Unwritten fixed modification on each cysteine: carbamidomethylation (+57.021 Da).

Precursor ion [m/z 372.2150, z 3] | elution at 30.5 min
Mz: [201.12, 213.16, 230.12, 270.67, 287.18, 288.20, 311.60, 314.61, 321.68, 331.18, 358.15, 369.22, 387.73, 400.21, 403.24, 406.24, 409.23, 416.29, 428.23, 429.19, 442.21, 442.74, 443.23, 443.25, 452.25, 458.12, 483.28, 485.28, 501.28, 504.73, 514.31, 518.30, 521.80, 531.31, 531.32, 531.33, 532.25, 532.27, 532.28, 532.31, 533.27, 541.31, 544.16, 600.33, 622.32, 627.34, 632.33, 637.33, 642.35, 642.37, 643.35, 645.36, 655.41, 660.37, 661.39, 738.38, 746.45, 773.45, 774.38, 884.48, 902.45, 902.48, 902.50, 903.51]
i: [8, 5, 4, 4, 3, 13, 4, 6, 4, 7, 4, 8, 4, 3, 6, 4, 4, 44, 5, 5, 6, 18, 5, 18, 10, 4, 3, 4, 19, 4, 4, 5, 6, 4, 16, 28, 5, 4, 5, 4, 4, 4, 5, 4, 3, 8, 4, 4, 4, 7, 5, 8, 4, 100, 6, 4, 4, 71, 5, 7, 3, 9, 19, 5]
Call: IVEIEDIRK [fairly confident]
Modified residues: none
Molecular formula: C49H87N13O16
Precursor error: -14.5 ppm
Intensity explained: 55%
Order not fixed by the main ion series: I7-K9
Peak labels: 416.29 y3 +IRK; 531.32 y4 +D; 660.37 y5 +E; 773.45 y6 +I; 902.50 y7 +E; 501.28 y8++ +V; 213.16 b2 +IV; 642.35 y5-H2O; 643.35 y5-NH3; 321.68 y5-H2O++; 884.48 y7-H2O; 442.74 y7-H2O++; 443.23 y7-NH3++; 443.25 y7-H2O++ isotope

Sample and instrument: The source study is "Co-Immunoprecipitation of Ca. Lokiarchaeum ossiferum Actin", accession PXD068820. Taxon: Candidatus Lokiarchaeum ossiferum. The sample: material: formaldehyde-crosslinked cell lysate; treatment: anti-Lokiactin antibody pull-down; extract: immunoprecipitation, on-bead digest. Peptides were produced with trypsin as the protease. Instrument for these spectra: timsTOF HT.